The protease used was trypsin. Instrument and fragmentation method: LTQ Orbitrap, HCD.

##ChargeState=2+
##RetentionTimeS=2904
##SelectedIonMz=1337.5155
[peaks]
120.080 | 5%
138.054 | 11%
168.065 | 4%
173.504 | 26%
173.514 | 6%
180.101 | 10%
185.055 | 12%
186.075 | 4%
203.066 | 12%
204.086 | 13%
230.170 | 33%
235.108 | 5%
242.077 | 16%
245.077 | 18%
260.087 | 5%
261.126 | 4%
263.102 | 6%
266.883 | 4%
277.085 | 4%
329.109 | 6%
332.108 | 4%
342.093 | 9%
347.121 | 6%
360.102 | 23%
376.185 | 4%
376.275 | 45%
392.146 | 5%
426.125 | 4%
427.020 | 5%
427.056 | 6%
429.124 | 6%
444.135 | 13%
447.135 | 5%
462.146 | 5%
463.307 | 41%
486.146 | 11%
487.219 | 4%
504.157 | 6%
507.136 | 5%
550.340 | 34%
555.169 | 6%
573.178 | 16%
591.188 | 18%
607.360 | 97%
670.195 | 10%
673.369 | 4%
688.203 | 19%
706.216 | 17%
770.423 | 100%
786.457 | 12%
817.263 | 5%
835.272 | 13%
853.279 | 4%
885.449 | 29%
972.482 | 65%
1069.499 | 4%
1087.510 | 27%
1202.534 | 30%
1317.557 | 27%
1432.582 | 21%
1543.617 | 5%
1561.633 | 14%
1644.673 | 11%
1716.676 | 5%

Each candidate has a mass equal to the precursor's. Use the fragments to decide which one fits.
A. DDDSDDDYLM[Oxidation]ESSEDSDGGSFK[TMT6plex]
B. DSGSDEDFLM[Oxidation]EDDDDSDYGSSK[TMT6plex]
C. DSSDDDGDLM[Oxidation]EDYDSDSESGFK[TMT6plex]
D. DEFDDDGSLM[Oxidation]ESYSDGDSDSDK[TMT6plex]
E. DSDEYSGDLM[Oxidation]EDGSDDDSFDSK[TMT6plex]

Select B (DSGSDEDFLM[Oxidation]EDDDDSDYGSSK[TMT6plex]). Matched ions (b and y): 1 for A, 19 for B, 2 for C, 4 for D and 4 for E.

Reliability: 99%
Fragment ions:
376.28: y1
463.31: y2
550.34: y3
607.36: y4
770.42: y5
885.45: y6
972.48: y7
1087.51: y8
1202.53: y9
1317.56: y10
1432.58: y11
1561.63: y12
203.07: b2
260.09: b3
347.12: b4
462.15: b5
591.19: b6
706.22: b7
853.28: b8
1069.50: y8-18
1543.62: y12-18
1644.67: y13-64
185.06: b2-18
242.08: b3-18
329.11: b4-18
444.14: b5-18
573.18: b6-18
688.20: b7-18
835.27: b8-18
235.11: internal DF-28
245.08: internal DE
261.13: internal LM[Oxidation]
263.10: internal DF
277.09: internal M[Oxidation]E
332.11: internal SDE
342.09: internal DED-18
360.10: internal DED
376.19: internal DFL
392.15: internal EDF
447.14: internal SDED
507.14: internal M[Oxidation]EDD
120.08: imm. F
230.17: cleaved tag